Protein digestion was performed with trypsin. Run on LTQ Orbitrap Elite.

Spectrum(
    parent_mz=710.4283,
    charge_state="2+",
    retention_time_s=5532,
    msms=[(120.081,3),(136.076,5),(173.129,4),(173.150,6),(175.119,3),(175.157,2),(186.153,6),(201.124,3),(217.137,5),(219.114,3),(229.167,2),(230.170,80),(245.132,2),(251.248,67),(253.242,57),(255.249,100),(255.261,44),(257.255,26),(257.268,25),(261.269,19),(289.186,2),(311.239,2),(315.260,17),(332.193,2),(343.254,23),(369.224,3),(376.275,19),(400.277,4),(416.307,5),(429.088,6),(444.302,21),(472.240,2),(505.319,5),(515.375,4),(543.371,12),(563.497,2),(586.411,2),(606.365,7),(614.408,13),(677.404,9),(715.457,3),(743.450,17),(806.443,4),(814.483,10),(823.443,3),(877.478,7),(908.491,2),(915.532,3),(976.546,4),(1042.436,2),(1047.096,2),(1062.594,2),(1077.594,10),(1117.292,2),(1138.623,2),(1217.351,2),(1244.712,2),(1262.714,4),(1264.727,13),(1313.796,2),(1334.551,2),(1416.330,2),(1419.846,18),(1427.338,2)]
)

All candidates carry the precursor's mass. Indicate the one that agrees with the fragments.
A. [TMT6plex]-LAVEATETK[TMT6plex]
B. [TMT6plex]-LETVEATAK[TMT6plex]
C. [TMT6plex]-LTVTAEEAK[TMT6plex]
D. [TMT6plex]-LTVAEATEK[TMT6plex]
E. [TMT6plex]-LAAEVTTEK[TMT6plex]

Option D, [TMT6plex]-LTVAEATEK[TMT6plex].

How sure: almost certain
Annotated peaks: 230.170 is tag ion, 315.260 is a(1)+, 343.254 is b(1)+, 376.275 is y(1)+, 416.307 is a(2)+, 444.302 is b(2)+, 505.319 is y(2)+, 515.375 is a(3)+, 543.371 is b(3)+, 586.411 is a(4)+, 606.365 is y(3)+, 614.408 is b(4)+, 677.404 is y(4)+, 715.457 is a(5)+, 743.450 is b(5)+, 806.443 is y(5)+, 814.483 is b(6)+, 877.478 is y(6)+, 915.532 is b(7)+, 976.546 is y(7)+, 1077.594 is y(8)+, 1419.846 is precursor+